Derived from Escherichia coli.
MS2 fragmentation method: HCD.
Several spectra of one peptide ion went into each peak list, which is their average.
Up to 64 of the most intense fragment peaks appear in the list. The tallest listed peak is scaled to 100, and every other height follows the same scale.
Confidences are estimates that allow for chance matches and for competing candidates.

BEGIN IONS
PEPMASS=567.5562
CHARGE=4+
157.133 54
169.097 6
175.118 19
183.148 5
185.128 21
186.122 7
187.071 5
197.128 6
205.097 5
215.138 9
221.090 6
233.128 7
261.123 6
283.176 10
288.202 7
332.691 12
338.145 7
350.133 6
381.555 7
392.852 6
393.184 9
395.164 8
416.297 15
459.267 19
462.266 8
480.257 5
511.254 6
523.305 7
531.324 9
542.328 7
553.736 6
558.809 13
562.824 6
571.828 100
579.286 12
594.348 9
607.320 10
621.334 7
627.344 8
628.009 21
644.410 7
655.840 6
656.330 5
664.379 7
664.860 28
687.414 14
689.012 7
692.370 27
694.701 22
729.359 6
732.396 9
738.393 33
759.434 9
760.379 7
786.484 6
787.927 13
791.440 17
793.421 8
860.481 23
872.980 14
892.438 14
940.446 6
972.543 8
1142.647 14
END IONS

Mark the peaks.
y1 (175.118), y2 (288.202), y3 (416.297), y4 (531.324), y5 (644.410), y6 (759.434), y7 (860.481), b2 (185.128), b6 (579.286), b7 (692.370), b8 (791.440), a2 (157.133), a7 (664.379), int(AEH) (338.145), int(AEHG) (395.164)

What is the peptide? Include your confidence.
ALAEHGIVFGEPK[Carboxymethyl]TDIDKIR - 0.99

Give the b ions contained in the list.
b2, b6, b7 and b8.

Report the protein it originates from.
Dihydrolipoyl dehydrogenase (lpdA, P0A9P0), residues 68 to 87.